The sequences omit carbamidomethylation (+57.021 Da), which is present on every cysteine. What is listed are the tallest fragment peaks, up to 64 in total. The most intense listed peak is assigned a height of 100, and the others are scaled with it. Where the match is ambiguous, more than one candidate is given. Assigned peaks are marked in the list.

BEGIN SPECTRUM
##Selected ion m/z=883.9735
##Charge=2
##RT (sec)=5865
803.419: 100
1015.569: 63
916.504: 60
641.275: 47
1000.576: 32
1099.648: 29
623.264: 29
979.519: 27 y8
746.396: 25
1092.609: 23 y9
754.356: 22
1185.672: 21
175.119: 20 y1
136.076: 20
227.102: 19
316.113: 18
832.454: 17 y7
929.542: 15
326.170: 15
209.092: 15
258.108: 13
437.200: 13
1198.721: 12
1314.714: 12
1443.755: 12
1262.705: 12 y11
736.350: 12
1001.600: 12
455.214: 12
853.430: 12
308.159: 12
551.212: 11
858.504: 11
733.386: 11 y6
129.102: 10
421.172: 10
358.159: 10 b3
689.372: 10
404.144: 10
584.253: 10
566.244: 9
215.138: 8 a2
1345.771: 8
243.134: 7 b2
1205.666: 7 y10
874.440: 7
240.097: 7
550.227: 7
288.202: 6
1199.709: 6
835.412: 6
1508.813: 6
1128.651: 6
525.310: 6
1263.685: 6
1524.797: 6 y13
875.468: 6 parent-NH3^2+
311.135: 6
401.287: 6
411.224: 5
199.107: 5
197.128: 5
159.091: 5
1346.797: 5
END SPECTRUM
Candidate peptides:
1. IEDFGLLFVQESITR: 98%
Error: +4.2 ppm | Explained intensity: 16% | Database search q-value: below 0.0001 | Taxon: Mus musculus
Probable second peptide in the scan: QEYFVVAATLQDIIR (2+), giving b2 258.108, y2 288.202, y3 401.287, b3 421.172, y7 858.504, y8 929.542, y9 1000.576, y10 1099.648, y11 1198.721

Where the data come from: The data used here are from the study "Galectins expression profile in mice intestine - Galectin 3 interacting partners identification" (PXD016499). Origin (species): Mus musculus. Recorded for this sample: strain: C57BL/6; material: jejunum enterocytes. Proteins were digested with trypsin. Fragmentation by HCD.